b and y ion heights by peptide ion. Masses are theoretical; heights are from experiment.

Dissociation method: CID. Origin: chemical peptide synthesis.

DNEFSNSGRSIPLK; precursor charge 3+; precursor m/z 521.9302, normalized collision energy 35
179.128/3 [y3++] 230.077/18 [b2]
357.250/15 [y3] 359.120/20 [b3]
385.748/4 [y7++] 429.264/15 [y8++]
470.334/2 [y4] 486.285/18 [y9++]
504.212/39 [b9++] 506.188/10 [b4]
529.801/100 [y10++] 557.366/3 [y5]
593.220/1 [b5] 603.336/78 [y11++]
604.271/78 [b11++] 652.797/1 [b12++]
667.857/49 [y12++] 709.339/2 [b13++]
713.467/2 [y6] 770.488/3 [y7]

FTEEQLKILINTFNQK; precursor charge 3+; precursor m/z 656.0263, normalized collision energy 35
249.123/11 [b2] 268.645/2 [y4++]
275.171/2 [y2] 319.169/2 [y5++]
376.190/6 [y6++] 378.166/4 [b3]
389.214/15 [y3] 432.732/9 [y7++]
438.727/4 [b7++] 489.274/10 [y8++]
495.269/16 [b8++] 507.209/10 [b4]
536.283/42 [y4] 545.816/13 [y9++]
551.811/26 [b9++] 608.353/41 [b10++]
609.864/18 [y10++] 635.267/28 [b5]
637.330/74 [y5] 665.374/6 [b11++]
666.406/10 [y11++] 715.898/12 [b12++]
730.435/29 [y12++] 748.351/23 [b6]
751.373/100 [y6] 789.432/9 [b13++]
794.956/32 [y13++] 846.454/20 [b14++]
859.478/76 [y14++] 864.457/62 [y7]
876.446/15 [b7] 910.002/17 [y15++]
910.483/28 [b15++] 977.541/15 [y8]
989.530/22 [b8] 1090.625/6 [y9]
1102.614/25 [b9] 1215.698/7 [b10]

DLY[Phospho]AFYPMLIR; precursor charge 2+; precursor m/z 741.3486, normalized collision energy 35
288.203/4 [y2] 315.194/1 [y5++]
401.287/3 [y3] 470.260/1 [y7++]
472.148/10 [b3] 532.328/2 [y4]
543.185/19 [b4] 627.293/11 [y9++]
629.380/100 [y5] 683.835/4 [y10++]
690.253/37 [b5] 792.444/61 [y6]
853.317/58 [b6] 939.512/22 [y7]
950.370/2 [b7] 1010.549/20 [y8]
1081.410/3 [b8] 1194.494/6 [b9]
1253.579/10 [y9] 1307.578/10 [b10]

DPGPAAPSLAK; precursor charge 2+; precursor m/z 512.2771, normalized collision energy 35
213.087/12 [b2] 218.150/3 [y2]
270.108/14 [b3] 331.234/1 [y3]
367.161/2 [b4] 377.727/43 [y8++]
406.237/100 [y9++] 418.266/2 [y4]
438.198/8 [b5] 454.764/38 [y10++]
515.319/9 [y5] 586.356/26 [y6]
657.393/29 [y7] 754.446/48 [y8]
806.404/4 [b9] 811.467/32 [y9]
877.441/6 [b10]

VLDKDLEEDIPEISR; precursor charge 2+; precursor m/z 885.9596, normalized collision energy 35
262.151/2 [y2] 328.187/2 [b3]
375.235/6 [y3] 456.282/3 [b4]
504.278/2 [y4] 571.309/12 [b5]
585.798/2 [b10++] 601.330/100 [y5]
684.393/15 [b6] 714.414/58 [y6]
722.370/23 [y12++] 779.883/22 [y13++]
813.435/20 [b7] 829.441/23 [y7]
836.425/6 [y14++] 942.478/10 [b8]
958.484/42 [y8] 1057.505/35 [b9]
1087.527/39 [y9] 1170.589/54 [b10]
1200.611/29 [y10] 1315.638/35 [y11]
1396.684/5 [b12] 1443.733/2 [y12]
1509.768/7 [b13] 1558.760/4 [y13]
1596.800/3 [b14]

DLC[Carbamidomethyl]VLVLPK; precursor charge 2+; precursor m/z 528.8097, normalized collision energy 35
229.118/17 [b2] 244.166/41 [y2]
357.250/81 [y3] 389.149/31 [b3]
414.754/100 [y7++] 456.318/30 [y4]
471.296/7 [y8++] 488.217/26 [b4]
569.402/41 [y5] 601.301/32 [b5]
668.471/54 [y6] 700.370/77 [b6]
813.454/57 [b7] 828.501/75 [y7]
910.507/9 [b8]

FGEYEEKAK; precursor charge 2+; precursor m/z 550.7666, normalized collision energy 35
205.097/35 [b2] 218.150/9 [y2]
334.140/31 [b3] 346.245/21 [y3]
384.200/8 [y6++] 448.722/22 [y7++]
475.287/33 [y4] 477.714/82 [b8++]
497.203/12 [b4] 604.330/47 [y5]
626.246/8 [b5] 755.288/14 [b6]
767.393/100 [y6] 883.383/8 [b7]
896.436/29 [y7] 953.457/33 [y8]
954.420/40 [b8]

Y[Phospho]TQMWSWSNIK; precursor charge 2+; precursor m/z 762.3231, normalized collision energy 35
260.197/2 [y2] 345.085/11 [b2]
374.240/5 [y3] 461.272/22 [y4]
473.143/29 [b3] 526.255/1 [y8++]
590.284/9 [y9++] 604.184/34 [b4]
640.808/3 [y10++] 647.351/28 [y5]
734.383/100 [y6] 790.263/41 [b5]
877.295/7 [b6] 920.462/68 [y7]
1051.503/35 [y8] 1063.374/10 [b7]
1150.406/3 [b8] 1179.562/6 [y9]
1264.449/3 [b9] 1377.533/11 [b10]

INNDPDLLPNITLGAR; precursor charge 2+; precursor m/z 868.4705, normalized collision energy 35
303.178/2 [y3] 416.262/3 [y4]
421.248/1 [y8++] 457.204/9 [b4]
517.309/13 [y5] 534.332/2 [y10++]
554.257/2 [b5] 591.846/2 [y11++]
630.393/2 [y6] 640.372/6 [y12++]
669.284/3 [b6] 697.886/1 [y13++]
744.436/3 [y7] 754.907/13 [y14++]
782.368/20 [b7] 811.928/11 [y15++]
841.489/100 [y8] 895.452/25 [b8]
954.573/31 [y9] 1067.657/6 [y10]
1106.548/3 [b10] 1182.684/2 [y11]
1219.632/8 [b11] 1279.737/28 [y12]
1320.679/1 [b12] 1394.764/2 [y13]
1433.763/4 [b13] 1561.822/5 [b15]

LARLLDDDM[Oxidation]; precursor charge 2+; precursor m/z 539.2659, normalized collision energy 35
166.053/6 [y1] 185.128/2 [b2]
227.660/2 [b4++] 281.080/12 [y2]
284.202/6 [b5++] 341.230/18 [b3]
396.107/16 [y3] 399.229/2 [b7++]
447.205/3 [y7++] 454.314/66 [b4]
456.743/9 [b8++] 482.724/54 [y8++]
511.134/66 [y4] 567.398/100 [b5]
624.218/35 [y5] 682.425/32 [b6]
737.302/16 [y6] 797.452/20 [b7]
893.403/1 [y7] 912.479/32 [b8]

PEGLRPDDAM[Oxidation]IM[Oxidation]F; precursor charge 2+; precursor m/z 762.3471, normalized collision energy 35
284.124/5 [b3] 313.122/24 [y2]
397.208/2 [b4] 426.206/12 [y3]
549.748/41 [b10++] 553.309/32 [b5]
573.241/5 [y4] 606.290/32 [b11++]
644.278/17 [y5] 649.299/5 [y11++]
679.808/100 [b12++] 713.821/7 [y12++]
765.389/2 [b7] 880.416/44 [b8]
951.453/15 [b9] 971.385/20 [y8]
1098.488/39 [b10] 1127.486/7 [y9]
1211.573/59 [b11] 1297.592/7 [y11]